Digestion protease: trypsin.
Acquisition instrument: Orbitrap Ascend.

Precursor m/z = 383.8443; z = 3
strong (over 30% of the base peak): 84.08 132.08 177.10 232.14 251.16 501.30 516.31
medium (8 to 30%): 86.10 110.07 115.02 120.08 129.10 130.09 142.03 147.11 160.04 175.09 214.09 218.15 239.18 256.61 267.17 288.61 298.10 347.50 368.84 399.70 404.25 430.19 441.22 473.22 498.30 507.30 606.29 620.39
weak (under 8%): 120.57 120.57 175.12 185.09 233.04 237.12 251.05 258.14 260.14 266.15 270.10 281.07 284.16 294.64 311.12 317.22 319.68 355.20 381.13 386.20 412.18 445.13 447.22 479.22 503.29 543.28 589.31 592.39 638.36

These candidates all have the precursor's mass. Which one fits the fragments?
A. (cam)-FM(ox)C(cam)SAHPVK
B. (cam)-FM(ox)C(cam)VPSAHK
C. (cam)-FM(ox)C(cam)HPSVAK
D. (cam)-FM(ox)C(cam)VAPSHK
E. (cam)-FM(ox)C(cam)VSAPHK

Answer C: (cam)-FM(ox)C(cam)HPSVAK. Number of matched b and y ions: 5 for A, 5 for B, 10 for C, 5 for D and 5 for E.

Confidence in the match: 85%
Annotated peaks: {"147.11": "y(1)", "218.15": "y(2)", "317.22": "y(3)", "404.25": "y(4)", "501.30": "y(5)", "251.16": "y(5)++", "638.36": "y(6)", "319.68": "y(6)++", "399.70": "y(7)++", "473.22": "y(8)++", "129.10": "y(1)-H2O", "130.09": "y(1)-NH3", "441.22": "y(8)-CH4SO++", "177.10": "a(1)", "258.14": "int SVA", "266.15": "int PSV-H2O", "284.16": "int PSV", "355.20": "int PSVA", "445.13": "int M(ox)C(cam)H", "84.08": "imm. K-NH3", "110.07": "imm. H", "120.08": "imm. F"}